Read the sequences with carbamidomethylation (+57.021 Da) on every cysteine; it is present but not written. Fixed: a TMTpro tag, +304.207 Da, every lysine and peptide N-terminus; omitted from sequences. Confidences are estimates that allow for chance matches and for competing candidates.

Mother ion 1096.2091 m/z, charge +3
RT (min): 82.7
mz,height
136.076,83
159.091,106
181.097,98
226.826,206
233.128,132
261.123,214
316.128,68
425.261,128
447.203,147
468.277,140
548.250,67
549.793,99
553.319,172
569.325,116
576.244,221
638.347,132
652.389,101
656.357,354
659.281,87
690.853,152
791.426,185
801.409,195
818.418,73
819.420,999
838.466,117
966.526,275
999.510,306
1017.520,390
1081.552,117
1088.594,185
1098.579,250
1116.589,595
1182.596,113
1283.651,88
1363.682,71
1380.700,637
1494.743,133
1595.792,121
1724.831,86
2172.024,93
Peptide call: YTSYPTVPYWETNPTTDQWVQHLR (0.99)
Calculated monoisotopic mass: 3285.6056 Da; Precursor error: -0.0 ppm; Matched intensity: 91%; Bond coverage: 18 of 23; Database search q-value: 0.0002; Protein's organism: Bdellovibrio bacteriovorus; Precursor neutral mass: 3285.605 Da
Ions assigned: {"imm(Y)": 136.076, "imm(W)": 159.091, "YP-CO internal": 233.128, "YP internal": 261.123, "WE internal": 316.128, "y3": 425.261, "PYW internal": 447.203, "b1": 468.277, "y4": 553.319, "b2": 569.325, "PYWE internal": 576.244, "b3-H2O": 638.347, "y5": 652.389, "b3": 656.357, "y11++": 690.853, "a4": 791.426, "b4-H2O": 801.409, "b4": 819.420, "y6": 838.466, "y7": 966.526, "b6-H2O": 999.510, "b6": 1017.520, "y8": 1081.552, "a7": 1088.594, "b7-H2O": 1098.579, "b7": 1116.589, "y9": 1182.596, "y10": 1283.651, "y11-NH3": 1363.682, "y11": 1380.700, "y12": 1494.743, "y13": 1595.792, "y14": 1724.831}

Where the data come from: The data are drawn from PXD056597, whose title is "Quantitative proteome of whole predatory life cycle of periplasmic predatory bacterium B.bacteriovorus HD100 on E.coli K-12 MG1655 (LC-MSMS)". organism=Bdellovibrio bacteriovorus HD100. Experimental condition: strain: HD100 and K-12 MG1655; material: cell pellet; genotype: wild type; medium: Ca/HEPES buffer. The protease used was trypsin. MS/MS acquired on Orbitrap Fusion Lumos.